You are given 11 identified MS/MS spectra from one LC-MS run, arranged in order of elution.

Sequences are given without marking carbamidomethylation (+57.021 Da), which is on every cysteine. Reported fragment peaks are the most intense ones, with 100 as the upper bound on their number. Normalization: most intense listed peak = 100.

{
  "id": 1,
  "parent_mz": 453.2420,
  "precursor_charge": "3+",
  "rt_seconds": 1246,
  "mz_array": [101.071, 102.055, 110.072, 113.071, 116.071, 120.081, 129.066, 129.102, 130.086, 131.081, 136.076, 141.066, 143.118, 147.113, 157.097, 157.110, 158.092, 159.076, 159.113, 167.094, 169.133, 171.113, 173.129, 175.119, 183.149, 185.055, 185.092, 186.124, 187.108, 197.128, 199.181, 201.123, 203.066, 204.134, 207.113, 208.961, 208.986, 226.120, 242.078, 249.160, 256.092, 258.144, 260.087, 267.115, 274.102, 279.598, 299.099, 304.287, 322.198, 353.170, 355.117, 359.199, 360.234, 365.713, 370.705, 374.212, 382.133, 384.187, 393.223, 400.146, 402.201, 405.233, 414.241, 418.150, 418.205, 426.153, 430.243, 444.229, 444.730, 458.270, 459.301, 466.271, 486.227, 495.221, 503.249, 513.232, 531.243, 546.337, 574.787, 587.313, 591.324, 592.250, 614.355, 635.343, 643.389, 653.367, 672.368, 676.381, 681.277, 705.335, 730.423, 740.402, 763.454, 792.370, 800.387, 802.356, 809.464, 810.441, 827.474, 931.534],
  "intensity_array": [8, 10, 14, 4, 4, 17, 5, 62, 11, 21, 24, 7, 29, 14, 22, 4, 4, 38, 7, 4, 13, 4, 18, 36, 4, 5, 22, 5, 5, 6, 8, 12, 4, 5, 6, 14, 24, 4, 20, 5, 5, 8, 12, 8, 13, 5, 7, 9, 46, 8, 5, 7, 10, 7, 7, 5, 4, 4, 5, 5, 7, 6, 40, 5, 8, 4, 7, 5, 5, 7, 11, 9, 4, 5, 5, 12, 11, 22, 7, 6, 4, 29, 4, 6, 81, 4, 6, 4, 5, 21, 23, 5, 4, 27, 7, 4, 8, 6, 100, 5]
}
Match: TGDSGLPSPSVGKR - 0.99
Fragment ions: 175.119: y1; 360.234: y3; 459.301: y4; 546.337: y5; 643.389: y6; 322.198: y6^2; 730.423: y7; 365.713: y7^2; 827.474: y8; 414.241: y8^2; 159.076: b2; 274.102: b3; 531.243: b6; 157.110: y1-H2O; 158.092: y1-NH3; 809.464: y8-H2O; 810.441: y8-NH3; 405.233: y8-H2O^2; 591.324: y12-H2O^2; 141.066: b2-H2O; 256.092: b3-H2O; 400.146: b5-H2O; 513.232: b6-H2O; 131.081: a2; 503.249: a6; 129.102: int. VG-CO; 143.118: int. GL-CO; 157.097: int. VG; 159.113: int. SV-CO; 171.113: int. GL; 185.055: int. DS-H2O; 185.092: int. PS; 186.124: int. GK; 187.108: int. SV; 203.066: int. DS; 242.078: int. GDS-H2O; 258.144: int. SGL; 260.087: int. GDS

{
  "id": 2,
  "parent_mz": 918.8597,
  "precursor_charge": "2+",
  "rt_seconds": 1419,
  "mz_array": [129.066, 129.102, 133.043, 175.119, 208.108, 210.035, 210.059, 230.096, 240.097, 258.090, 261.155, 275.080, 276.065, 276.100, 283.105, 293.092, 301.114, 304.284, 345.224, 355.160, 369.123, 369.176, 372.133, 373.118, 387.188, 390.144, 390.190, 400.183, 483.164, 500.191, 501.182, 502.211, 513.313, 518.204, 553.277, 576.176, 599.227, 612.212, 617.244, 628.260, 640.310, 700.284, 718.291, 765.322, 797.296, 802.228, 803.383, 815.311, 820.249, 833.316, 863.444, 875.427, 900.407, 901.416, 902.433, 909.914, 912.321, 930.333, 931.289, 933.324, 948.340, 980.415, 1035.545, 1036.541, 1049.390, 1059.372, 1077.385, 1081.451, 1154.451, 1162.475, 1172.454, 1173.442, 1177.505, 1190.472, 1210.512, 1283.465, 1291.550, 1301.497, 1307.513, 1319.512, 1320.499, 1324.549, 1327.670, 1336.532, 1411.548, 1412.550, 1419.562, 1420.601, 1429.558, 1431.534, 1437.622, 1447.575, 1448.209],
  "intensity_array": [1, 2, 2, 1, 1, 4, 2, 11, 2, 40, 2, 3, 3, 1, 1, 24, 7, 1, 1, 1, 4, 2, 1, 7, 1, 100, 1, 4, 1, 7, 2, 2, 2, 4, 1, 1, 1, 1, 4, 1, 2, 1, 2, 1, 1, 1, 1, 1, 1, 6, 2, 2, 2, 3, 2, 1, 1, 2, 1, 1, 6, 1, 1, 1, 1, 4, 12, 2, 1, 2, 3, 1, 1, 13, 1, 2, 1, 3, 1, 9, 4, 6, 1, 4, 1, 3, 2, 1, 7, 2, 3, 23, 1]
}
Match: KEEDDTDDEIEQPCN - 0.99
Fragment ions: 293.092: y2; 390.144: y3; 518.204: y4; 387.188: b3; 502.211: b4; 617.244: b5; 718.291: b6; 833.316: b7; 948.340: b8; 1077.385: b9; 1190.472: b10; 1319.512: b11; 1447.575: b12; 275.080: y2-H2O; 276.065: y2-NH3; 372.133: y3-H2O; 373.118: y3-NH3; 500.191: y4-H2O; 369.176: b3-H2O; 599.227: b5-H2O; 700.284: b6-H2O; 815.311: b7-H2O; 930.333: b8-H2O; 1059.372: b9-H2O; 1172.454: b10-H2O; 1173.442: b10-NH3; 1301.497: b11-H2O; 1429.558: b12-H2O; 1049.390: a9; 1162.475: a10; 230.096: int. PC-CO; 258.090: int. PC; 355.160: int. EQP; 133.043: immonium C(cam)

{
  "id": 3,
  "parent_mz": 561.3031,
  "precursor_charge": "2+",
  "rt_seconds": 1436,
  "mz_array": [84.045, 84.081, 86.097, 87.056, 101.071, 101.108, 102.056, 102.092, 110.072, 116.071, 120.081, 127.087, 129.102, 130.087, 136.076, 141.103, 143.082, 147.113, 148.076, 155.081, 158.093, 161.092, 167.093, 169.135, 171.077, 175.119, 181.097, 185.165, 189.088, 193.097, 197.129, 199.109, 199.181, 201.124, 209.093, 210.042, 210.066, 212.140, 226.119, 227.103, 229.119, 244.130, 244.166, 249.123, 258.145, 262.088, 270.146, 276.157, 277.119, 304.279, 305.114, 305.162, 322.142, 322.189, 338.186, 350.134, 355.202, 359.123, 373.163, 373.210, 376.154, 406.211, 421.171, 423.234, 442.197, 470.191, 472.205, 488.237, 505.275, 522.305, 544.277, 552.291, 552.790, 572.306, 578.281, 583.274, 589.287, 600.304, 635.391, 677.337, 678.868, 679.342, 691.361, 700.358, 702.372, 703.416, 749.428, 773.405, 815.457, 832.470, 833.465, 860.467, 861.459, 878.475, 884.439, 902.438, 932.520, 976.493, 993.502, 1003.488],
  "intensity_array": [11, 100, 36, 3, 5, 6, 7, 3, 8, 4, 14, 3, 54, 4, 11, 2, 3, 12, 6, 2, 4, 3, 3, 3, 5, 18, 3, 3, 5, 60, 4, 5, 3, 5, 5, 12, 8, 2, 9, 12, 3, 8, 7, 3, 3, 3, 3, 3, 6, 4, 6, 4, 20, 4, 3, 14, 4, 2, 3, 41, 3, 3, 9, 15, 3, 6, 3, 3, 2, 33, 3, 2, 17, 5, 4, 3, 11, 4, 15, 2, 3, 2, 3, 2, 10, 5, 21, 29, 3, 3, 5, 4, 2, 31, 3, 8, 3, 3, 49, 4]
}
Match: KDENIVTFR - 0.99
Fragment ions: 175.119: y1; 322.189: y2; 423.234: y3; 522.305: y4; 635.391: y5; 749.428: y6; 878.475: y7; 993.502: y8; 244.130: b2; 600.304: b5; 158.093: y1-NH3; 305.162: y2-NH3; 406.211: y3-NH3; 505.275: y4-NH3; 860.467: y7-H2O; 861.459: y7-NH3; 226.119: b2-H2O; 227.103: b2-NH3; 470.191: b4-NH3; 583.274: b5-NH3; 101.108: a1; 572.306: a5; 552.291: parent-H2O^2; 552.790: parent-NH3^2; 359.123: int. DEN; 472.205: int. DENI; 84.045: immonium E-H2O; 84.081: immonium K-NH3; 86.097: immonium L/I; 87.056: immonium N; 102.056: immonium E; 120.081: immonium F

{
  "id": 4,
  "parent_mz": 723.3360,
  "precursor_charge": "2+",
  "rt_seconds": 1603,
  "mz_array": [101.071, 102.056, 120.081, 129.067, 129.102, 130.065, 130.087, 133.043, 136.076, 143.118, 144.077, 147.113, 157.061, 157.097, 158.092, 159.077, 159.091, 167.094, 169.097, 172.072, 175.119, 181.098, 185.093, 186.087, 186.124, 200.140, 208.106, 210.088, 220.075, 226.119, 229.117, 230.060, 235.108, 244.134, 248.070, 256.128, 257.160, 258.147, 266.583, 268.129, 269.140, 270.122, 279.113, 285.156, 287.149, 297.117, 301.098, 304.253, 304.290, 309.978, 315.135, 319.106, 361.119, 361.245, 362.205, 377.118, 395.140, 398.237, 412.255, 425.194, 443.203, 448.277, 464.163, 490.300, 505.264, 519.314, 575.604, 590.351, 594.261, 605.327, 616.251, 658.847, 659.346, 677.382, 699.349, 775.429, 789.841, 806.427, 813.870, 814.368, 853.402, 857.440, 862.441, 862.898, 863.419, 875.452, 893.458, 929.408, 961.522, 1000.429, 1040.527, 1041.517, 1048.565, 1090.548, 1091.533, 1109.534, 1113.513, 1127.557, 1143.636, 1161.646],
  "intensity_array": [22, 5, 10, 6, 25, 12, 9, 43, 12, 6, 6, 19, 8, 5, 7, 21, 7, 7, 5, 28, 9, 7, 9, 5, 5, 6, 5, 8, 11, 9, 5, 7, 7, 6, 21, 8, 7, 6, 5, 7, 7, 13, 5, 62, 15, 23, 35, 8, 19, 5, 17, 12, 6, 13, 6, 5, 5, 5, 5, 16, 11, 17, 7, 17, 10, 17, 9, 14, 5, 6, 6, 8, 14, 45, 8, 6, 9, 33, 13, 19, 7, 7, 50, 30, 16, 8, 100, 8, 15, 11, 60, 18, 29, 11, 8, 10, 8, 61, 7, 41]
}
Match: ASCSFSESAASTIK - 0.99
Fragment ions: 147.113: y1; 361.245: y3; 448.277: y4; 519.314: y5; 590.351: y6; 677.382: y7; 806.427: y8; 893.458: y9; 1040.527: y10; 1127.557: y11; 159.077: b2; 319.106: b3; 129.102: y1-H2O; 130.087: y1-NH3; 875.452: y9-H2O; 301.098: b3-H2O; 395.140: int. CSF; 102.056: immonium E; 120.081: immonium F; 133.043: immonium C(cam)

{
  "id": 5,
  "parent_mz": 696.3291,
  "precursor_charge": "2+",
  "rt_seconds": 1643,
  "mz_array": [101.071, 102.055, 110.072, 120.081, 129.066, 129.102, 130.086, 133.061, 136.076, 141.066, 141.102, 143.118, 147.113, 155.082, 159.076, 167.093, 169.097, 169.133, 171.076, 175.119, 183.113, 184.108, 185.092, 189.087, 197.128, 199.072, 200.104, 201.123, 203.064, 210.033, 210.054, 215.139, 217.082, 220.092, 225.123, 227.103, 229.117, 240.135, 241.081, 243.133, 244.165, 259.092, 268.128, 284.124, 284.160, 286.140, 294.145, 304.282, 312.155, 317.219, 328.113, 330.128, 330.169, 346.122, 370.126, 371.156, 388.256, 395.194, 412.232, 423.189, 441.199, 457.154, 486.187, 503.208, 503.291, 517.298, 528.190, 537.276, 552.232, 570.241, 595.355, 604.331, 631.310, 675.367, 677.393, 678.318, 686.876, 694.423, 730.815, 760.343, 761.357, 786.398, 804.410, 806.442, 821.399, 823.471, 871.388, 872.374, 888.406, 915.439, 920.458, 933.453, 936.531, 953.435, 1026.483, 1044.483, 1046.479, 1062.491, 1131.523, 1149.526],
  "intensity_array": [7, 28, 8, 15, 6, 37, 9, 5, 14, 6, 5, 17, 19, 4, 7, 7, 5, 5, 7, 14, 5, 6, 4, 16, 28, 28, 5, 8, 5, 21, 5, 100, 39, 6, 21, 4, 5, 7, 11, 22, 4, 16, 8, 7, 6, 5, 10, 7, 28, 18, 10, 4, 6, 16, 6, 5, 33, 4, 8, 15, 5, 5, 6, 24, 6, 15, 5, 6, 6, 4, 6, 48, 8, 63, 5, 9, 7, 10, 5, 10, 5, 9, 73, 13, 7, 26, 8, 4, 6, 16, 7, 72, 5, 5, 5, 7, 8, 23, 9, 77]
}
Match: ELSEEEASEAGLK - 0.99
Fragment ions: 147.113: y1; 317.219: y3; 388.256: y4; 517.298: y5; 604.331: y6; 675.367: y7; 804.410: y8; 933.453: y9; 1062.491: y10; 1149.526: y11; 243.133: b2; 330.169: b3; 129.102: y1-H2O; 130.086: y1-NH3; 786.398: y8-H2O; 915.439: y9-H2O; 1044.483: y10-H2O; 1131.523: y11-H2O; 225.123: b2-H2O; 312.155: b3-H2O; 441.199: b4-H2O; 570.241: b5-H2O; 102.055: a1; 215.139: a2; 101.071: int. AG-CO; 129.066: int. AG; 141.066: int. AS-H2O; 159.076: int. AS; 183.113: int. LS-H2O; 189.087: int. SE-CO; 199.072: int. SE-H2O; 201.123: int. LS; 217.082: int. SE; 241.081: int. EE-H2O; 259.092: int. EE; 328.113: int. SEE-H2O; 330.128: int. EEA; 346.122: int. SEE

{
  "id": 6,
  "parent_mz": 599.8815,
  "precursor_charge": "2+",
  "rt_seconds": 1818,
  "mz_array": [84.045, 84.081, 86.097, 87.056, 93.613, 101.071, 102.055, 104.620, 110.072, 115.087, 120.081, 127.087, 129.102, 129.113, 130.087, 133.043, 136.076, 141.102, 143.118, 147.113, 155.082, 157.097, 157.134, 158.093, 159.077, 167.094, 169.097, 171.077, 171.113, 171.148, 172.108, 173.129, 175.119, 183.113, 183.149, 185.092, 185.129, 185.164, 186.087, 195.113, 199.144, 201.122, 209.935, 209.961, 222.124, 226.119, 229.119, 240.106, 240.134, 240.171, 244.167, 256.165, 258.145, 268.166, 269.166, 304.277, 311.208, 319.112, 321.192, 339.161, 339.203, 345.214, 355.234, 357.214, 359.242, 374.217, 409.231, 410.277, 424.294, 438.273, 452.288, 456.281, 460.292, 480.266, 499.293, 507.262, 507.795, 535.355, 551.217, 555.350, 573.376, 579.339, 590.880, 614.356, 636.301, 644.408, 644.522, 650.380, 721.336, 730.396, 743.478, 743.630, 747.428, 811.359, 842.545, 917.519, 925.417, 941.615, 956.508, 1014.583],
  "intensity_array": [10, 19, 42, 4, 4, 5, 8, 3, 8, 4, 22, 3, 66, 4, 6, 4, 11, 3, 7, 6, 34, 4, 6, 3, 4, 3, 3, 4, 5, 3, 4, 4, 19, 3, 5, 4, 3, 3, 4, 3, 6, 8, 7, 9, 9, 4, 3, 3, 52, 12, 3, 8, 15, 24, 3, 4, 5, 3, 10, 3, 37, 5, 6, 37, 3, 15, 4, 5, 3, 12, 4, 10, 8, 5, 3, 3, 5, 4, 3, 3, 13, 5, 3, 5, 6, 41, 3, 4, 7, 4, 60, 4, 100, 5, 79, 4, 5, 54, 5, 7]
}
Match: EKVVVALTAIR - 0.99
Fragment ions: 175.119: y1; 359.242: y3; 460.292: y4; 573.376: y5; 644.408: y6; 743.478: y7; 842.545: y8; 941.615: y9; 535.355: y10^2; 258.145: b2; 357.214: b3; 456.281: b4; 555.350: b5; 158.093: y1-NH3; 240.134: b2-H2O; 339.203: b3-H2O; 438.273: b4-H2O; 102.055: a1; 590.880: parent-H2O^2; 143.118: int. VA-CO; 171.113: int. VA; 171.148: int. VV-CO; 199.144: int. VV; 84.045: immonium E-H2O; 84.081: immonium K-NH3; 86.097: immonium L/I; 129.113: immonium R
Likely interfering peptide: ALPGIPAVAPHR, 2+, precursor 599.86. Ions: 185.129: b2; 409.231: y3; 452.288: b5; 480.266: y4; 579.339: y5; 747.428: y7; 1014.583: y10

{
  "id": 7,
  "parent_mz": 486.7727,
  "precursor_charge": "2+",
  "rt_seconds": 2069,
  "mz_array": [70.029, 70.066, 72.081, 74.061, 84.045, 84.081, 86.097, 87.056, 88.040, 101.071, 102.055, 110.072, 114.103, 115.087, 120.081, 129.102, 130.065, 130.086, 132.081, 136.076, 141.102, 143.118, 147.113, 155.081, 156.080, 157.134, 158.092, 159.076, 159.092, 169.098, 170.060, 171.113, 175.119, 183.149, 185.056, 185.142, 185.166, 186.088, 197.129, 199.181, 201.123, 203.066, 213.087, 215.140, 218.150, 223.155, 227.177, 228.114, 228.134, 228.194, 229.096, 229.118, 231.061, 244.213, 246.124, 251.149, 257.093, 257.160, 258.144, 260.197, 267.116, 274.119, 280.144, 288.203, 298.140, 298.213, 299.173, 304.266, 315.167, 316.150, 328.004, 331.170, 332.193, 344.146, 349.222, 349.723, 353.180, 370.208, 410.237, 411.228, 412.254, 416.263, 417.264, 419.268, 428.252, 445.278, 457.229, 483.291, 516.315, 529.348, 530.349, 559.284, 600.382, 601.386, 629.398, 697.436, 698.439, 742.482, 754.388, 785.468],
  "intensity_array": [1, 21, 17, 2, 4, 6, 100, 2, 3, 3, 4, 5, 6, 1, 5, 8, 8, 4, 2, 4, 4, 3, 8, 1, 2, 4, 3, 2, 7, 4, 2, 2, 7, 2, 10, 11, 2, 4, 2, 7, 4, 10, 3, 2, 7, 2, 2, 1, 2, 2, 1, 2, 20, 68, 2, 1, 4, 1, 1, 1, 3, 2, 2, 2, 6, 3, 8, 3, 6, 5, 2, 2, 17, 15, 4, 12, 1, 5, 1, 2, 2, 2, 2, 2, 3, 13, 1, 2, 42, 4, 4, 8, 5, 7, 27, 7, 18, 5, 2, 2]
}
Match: DDLLAINAK - 0.99
Fragment ions: 147.113: y1; 218.150: y2; 332.193: y3; 445.278: y4; 516.315: y5; 629.398: y6; 742.482: y7; 231.061: b2; 344.146: b3; 457.229: b4; 129.102: y1-H2O; 130.086: y1-NH3; 201.123: y2-NH3; 315.167: y3-NH3; 428.252: y4-NH3; 88.040: a1; 203.066: a2; 316.150: a3; 158.092: int. NA-CO; 186.088: int. NA; 199.181: int. LL-CO; 227.177: int. LL; 228.134: int. IN; 229.118: int. DL; 298.213: int. LLA; 299.173: int. AIN; 370.208: int. AINA; 412.254: int. LAIN; 84.081: immonium K-NH3; 86.097: immonium L/I; 87.056: immonium N

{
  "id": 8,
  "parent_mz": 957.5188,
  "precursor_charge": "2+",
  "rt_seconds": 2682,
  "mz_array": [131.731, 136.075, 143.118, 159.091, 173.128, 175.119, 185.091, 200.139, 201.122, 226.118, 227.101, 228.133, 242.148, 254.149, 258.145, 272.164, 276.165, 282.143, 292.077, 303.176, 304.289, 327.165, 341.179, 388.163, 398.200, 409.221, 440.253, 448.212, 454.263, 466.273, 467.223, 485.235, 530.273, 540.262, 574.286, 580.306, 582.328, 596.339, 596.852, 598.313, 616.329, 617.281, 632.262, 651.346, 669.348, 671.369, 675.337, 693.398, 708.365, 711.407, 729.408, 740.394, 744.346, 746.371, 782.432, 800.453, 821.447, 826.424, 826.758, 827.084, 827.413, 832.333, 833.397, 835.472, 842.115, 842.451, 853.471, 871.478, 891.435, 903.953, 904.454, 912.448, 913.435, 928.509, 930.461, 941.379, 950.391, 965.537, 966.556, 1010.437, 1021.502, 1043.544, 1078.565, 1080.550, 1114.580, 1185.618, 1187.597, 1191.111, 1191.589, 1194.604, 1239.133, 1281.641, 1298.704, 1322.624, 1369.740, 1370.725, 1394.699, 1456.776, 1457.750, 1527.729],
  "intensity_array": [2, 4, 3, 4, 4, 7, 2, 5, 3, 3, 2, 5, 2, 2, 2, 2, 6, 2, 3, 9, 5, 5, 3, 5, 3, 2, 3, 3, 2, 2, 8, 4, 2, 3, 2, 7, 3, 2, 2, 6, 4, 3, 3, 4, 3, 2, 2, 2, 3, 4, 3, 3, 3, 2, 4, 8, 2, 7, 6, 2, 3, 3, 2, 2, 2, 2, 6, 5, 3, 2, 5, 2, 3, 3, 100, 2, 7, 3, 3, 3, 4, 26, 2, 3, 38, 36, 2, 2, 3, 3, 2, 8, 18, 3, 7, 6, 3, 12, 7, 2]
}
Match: SGLSLSALAALPSATAAEQR - 0.99
Fragment ions: 175.119: y1; 303.176: y2; 574.286: y5; 675.337: y6; 746.371: y7; 833.397: y8; 930.461: y9; 1043.544: y10; 1114.580: y11; 1185.618: y12; 1298.704: y13; 1369.740: y14; 1456.776: y15; 258.145: b3; 616.329: b7; 729.408: b8; 800.453: b9; 871.478: b10; 912.448: y9-H2O; 913.435: y9-NH3; 327.165: b4-H2O; 440.253: b5-H2O; 598.313: b7-H2O; 711.407: b8-H2O; 782.432: b9-H2O; 853.471: b10-H2O; 966.556: b11-H2O; 173.128: int. LS-CO; 185.091: int. PS; 201.122: int. LS

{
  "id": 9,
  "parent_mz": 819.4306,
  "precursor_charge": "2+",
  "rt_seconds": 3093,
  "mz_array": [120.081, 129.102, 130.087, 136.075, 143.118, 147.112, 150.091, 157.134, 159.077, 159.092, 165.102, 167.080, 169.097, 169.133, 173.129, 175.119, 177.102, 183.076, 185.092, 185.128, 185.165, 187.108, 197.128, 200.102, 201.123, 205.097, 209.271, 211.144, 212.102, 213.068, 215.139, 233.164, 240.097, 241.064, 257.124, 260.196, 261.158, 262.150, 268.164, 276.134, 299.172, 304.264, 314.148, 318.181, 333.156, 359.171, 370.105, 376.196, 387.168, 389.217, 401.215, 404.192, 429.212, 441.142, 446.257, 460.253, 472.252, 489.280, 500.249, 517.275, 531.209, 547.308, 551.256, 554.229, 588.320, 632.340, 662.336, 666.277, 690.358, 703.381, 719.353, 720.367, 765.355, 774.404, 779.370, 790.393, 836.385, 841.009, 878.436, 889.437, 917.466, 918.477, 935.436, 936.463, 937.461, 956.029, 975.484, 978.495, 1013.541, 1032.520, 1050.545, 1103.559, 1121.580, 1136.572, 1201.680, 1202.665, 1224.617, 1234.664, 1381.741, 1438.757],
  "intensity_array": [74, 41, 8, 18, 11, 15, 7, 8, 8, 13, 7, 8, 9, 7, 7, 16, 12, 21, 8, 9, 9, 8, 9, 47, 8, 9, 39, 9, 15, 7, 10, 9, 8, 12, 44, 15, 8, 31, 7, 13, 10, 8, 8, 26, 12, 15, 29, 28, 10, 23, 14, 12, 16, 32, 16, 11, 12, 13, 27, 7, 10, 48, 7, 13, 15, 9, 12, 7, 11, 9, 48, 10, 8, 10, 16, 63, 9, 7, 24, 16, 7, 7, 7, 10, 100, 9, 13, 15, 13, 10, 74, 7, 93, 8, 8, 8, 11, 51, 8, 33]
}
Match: AQGFLALFAGDTGEIK - 0.99
Fragment ions: 147.112: y1; 260.196: y2; 446.257: y4; 547.308: y5; 662.336: y6; 719.353: y7; 790.393: y8; 937.461: y9; 1050.545: y10; 1121.580: y11; 1234.664: y12; 1381.741: y13; 1438.757: y14; 200.102: b2; 257.124: b3; 404.192: b4; 517.275: b5; 129.102: y1-H2O; 130.087: y1-NH3; 183.076: b2-NH3; 240.097: b3-NH3; 387.168: b4-NH3; 500.249: b5-NH3; 376.196: a4; 489.280: a5; 157.134: int. LA-CO; 159.077: int. TG; 177.102: int. GF-CO; 185.128: int. LA; 205.097: int. GF; 233.164: int. FL-CO; 261.158: int. FL; 276.134: int. FAG; 318.181: int. GFL; 333.156: int. QGF; 389.217: int. GFLA; 120.081: immonium F

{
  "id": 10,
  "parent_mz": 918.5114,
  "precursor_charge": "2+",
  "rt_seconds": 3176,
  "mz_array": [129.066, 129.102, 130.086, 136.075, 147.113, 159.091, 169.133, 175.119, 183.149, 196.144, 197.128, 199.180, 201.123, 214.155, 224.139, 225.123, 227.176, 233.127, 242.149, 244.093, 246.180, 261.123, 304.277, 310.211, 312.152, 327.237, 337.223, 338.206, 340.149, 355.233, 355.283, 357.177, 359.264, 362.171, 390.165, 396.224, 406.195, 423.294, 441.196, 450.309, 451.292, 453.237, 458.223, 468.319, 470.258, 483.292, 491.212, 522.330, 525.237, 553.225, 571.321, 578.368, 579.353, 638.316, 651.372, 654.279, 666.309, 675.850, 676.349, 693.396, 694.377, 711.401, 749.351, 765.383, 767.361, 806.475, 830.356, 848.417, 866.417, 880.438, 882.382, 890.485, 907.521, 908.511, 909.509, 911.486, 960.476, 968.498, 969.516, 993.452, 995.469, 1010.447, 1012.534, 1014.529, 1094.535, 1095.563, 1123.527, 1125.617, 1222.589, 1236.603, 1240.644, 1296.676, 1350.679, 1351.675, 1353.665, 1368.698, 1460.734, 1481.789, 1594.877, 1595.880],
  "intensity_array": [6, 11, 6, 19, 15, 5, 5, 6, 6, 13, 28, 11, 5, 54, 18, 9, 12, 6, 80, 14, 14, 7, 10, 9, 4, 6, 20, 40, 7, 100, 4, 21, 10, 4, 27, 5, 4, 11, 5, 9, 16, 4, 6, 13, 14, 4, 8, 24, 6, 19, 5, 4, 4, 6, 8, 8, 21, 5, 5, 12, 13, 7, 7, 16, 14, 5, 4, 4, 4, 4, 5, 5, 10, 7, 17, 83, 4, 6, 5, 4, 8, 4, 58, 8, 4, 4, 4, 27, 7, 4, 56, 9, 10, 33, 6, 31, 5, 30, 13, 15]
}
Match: QLLLQDITPYEYLVK - 0.99
Fragment ions: 147.113: y1; 246.180: y2; 359.264: y3; 522.330: y4; 651.372: y5; 911.486: y7; 1012.534: y8; 1125.617: y9; 1240.644: y10; 1368.698: y11; 1481.789: y12; 1594.877: y13; 242.149: b2; 355.233: b3; 468.319: b4; 711.401: b6; 129.102: y1-H2O; 130.086: y1-NH3; 1350.679: y11-H2O; 1351.675: y11-NH3; 675.850: y11-H2O^2; 676.349: y11-NH3^2; 224.139: b2-H2O; 225.123: b2-NH3; 337.223: b3-H2O; 338.206: b3-NH3; 450.309: b4-H2O; 451.292: b4-NH3; 578.368: b5-H2O; 579.353: b5-NH3; 693.396: b6-H2O; 694.377: b6-NH3; 806.475: b7-H2O; 907.521: b8-H2O; 908.511: b8-NH3; 1296.676: b11-H2O; 1460.734: b12-NH3; 214.155: a2; 327.237: a3; 909.509: parent-H2O^2; 199.180: int. LL-CO; 227.176: int. LL; 233.127: int. PY-CO; 244.093: int. QD; 261.123: int. PY; 357.177: int. LQD; 362.171: int. TPY; 390.165: int. PYE; 406.195: int. EYL; 458.223: int. QDIT; 470.258: int. LLQD; 491.212: int. TPYE; 553.225: int. PYEY; 666.309: int. PYEYL; 765.383: int. PYEYLV; 136.075: immonium Y; 1595.880: y13 M+1

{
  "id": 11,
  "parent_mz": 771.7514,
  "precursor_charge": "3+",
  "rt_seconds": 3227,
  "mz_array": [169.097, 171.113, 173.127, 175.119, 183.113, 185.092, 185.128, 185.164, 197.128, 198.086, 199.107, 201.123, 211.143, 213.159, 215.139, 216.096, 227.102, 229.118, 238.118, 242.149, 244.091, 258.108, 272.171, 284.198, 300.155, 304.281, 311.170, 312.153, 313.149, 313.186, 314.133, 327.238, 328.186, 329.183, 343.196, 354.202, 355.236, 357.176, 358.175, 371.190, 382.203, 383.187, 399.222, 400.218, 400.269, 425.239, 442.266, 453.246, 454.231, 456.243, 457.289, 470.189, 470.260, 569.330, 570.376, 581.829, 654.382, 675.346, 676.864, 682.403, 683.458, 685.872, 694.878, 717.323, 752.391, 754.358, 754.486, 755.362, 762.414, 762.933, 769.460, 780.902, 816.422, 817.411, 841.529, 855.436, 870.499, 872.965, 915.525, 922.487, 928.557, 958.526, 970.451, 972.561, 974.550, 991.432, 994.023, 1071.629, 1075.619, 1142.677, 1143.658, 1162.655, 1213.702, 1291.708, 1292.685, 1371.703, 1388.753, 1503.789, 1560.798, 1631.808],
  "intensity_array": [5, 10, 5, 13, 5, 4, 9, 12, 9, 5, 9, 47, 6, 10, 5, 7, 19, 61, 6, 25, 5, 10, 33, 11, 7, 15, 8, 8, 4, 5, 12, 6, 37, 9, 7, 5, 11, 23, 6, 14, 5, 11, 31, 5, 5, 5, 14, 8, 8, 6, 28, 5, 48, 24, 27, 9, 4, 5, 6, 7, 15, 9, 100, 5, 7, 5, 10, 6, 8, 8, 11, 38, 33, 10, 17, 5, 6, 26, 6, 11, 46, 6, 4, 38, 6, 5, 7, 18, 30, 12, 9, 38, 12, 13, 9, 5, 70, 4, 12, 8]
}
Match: DLVAAVIAGDPESFSSAILGKPR - 0.99
Fragment ions: 175.119: y1; 272.171: y2; 400.269: y3; 457.289: y4; 570.376: y5; 683.458: y6; 754.486: y7; 841.529: y8; 928.557: y9; 1075.619: y10; 1162.655: y11; 581.829: y11^2; 1291.708: y12; 1388.753: y13; 694.878: y13^2; 1503.789: y14; 752.391: y14^2; 1560.798: y15; 780.902: y15^2; 816.422: y16^2; 872.965: y17^2; 922.487: y18^2; 229.118: b2; 328.186: b3; 399.222: b4; 470.260: b5; 569.330: b6; 682.403: b7; 1371.703: y13-NH3; 685.872: y13-H2O^2; 201.123: a2; 442.266: a5; 171.113: int. VA; 185.128: int. IA; 185.164: int. LV-CO; 199.107: int. PE-CO; 213.159: int. LV; 227.102: int. PE; 242.149: int. VAA; 244.091: int. AGD; 284.198: int. LVA; 314.133: int. PES; 355.236: int. LVAA; 357.176: int. IAGD

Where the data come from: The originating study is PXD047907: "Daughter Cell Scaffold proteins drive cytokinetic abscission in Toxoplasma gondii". The sample was obtained from Toxoplasma gondii GT1. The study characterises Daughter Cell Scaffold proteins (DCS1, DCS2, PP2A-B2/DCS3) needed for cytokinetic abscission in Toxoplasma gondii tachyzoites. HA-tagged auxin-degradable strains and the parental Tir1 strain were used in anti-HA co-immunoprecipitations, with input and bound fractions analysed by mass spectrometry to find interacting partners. Tachyzoite lysates immunoprecipitated with anti-HA (Protein A beads); inputs urea/trypsin digested, IPs digested with iST kit (Trypsin/LysC); nanoLC C18 90 min gradient on Q Exactive HF, DDA top20 HCD. The sample: material: tachyzoites. Enzymatic digestion was performed using trypsin.